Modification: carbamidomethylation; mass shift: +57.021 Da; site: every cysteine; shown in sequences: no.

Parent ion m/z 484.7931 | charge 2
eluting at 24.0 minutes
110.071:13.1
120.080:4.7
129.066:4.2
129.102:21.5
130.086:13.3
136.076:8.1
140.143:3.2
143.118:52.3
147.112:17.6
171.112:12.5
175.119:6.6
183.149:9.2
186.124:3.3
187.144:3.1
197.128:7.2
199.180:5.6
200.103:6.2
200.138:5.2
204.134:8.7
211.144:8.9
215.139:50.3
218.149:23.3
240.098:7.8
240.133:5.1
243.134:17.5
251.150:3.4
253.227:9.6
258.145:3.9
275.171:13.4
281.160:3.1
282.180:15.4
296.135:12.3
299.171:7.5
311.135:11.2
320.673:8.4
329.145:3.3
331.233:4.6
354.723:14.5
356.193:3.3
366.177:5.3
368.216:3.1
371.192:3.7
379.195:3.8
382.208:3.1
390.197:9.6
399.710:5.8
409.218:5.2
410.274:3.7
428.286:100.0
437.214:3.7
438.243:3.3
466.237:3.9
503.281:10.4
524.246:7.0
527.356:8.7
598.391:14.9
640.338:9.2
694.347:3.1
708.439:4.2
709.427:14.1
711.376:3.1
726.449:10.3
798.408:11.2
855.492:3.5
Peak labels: y1 +K 147.112, y2 +A 218.149, y3 +L 331.233, y4 +P 428.286, y5 +V 527.356, y6 +A 598.391, y7 +Q 726.449, y8 +E 855.492, b2 +LE 243.134, b3 +Q 371.192, y1-H2O 129.102, y1-NH3 130.086, y2-H2O 200.138, y4-H2O 410.274, y7-NH3 709.427, a2 215.139, internal AV-CO 143.118, internal AV 171.112, internal PL-CO 183.149, internal VP 197.128, internal QA 200.103, internal PL 211.144, internal PLA 282.180, internal QAV 299.171, internal EQA-H2O 311.135, internal EQA 329.145
Likeliest peptide: LEQAVPLAK (confident)
Theoretical neutral mass: 967.5702 Da | Cleavages seen: 8 of 8 | Order not shown by the fragments: none

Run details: The sample was digested using trypsin. Mass spectrometer Q Exactive, fragmentation HCD.